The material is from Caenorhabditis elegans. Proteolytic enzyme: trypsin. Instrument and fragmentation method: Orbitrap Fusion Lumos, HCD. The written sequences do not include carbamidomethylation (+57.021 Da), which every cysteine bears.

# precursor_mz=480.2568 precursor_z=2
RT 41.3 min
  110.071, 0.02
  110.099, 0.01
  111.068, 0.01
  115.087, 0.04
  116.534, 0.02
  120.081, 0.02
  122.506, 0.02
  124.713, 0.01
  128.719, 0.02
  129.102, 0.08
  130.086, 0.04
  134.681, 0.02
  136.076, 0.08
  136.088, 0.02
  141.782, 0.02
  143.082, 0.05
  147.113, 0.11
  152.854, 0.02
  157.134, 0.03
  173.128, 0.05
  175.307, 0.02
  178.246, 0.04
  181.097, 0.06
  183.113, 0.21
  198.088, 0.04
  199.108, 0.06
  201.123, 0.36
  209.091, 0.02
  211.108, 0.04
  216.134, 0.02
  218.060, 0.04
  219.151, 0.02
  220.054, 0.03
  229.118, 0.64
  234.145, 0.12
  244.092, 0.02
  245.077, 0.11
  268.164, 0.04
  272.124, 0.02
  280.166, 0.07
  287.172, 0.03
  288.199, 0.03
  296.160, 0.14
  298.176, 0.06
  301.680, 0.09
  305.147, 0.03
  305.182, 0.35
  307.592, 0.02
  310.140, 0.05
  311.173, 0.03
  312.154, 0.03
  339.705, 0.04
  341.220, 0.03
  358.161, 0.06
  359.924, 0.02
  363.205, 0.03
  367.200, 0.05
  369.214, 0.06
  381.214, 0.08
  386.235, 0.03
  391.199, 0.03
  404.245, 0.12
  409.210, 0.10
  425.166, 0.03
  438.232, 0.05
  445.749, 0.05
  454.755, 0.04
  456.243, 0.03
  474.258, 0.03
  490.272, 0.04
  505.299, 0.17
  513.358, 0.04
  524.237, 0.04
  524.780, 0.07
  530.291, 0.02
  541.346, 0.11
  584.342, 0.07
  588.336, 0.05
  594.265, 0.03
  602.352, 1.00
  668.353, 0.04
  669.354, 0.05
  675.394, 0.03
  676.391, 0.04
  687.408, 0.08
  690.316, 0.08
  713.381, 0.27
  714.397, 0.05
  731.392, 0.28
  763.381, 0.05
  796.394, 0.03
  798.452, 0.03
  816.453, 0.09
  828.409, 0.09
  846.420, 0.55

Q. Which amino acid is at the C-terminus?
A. Lysine, symbol K.

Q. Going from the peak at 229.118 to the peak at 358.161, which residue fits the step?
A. A difference of 129.043 is observed; it matches glutamate (E), residue mass 129.043.

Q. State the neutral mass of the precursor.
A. Multiplying (m/z − 1.00728) by 2 gives a neutral mass of 958.499 Da.

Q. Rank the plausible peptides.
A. LDEPTVASK
Certainty: 0.99

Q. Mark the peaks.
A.
129.102  y1-H2O
130.086  y1-NH3
147.113  y1
181.097  PT-H2O internal
199.108  PT internal
201.123  a2
211.108  b2-H2O
216.134  y2-H2O
229.118  b2
234.145  y2
245.077  DE internal
280.166  PTV-H2O internal
287.172  y3-H2O
298.176  PTV internal
301.680  y6^2
305.182  y3
358.161  b3
369.214  PTVA internal
456.243  PTVAS internal
505.299  y5
584.342  y6-H2O
602.352  y6
713.381  y7-H2O
731.392  y7
828.409  y8-H2O
846.420  y8

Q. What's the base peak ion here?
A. m/z 602.352: y6, the last 6 residues (PTVASK), charge 1+.

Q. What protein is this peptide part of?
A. Nucleolin homolog 1 (nucl-1, O45181), residues 522 to 530.

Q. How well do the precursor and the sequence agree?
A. The error is +2.0 ppm, given a calculated m/z of 480.2558.

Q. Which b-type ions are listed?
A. b2 and b3.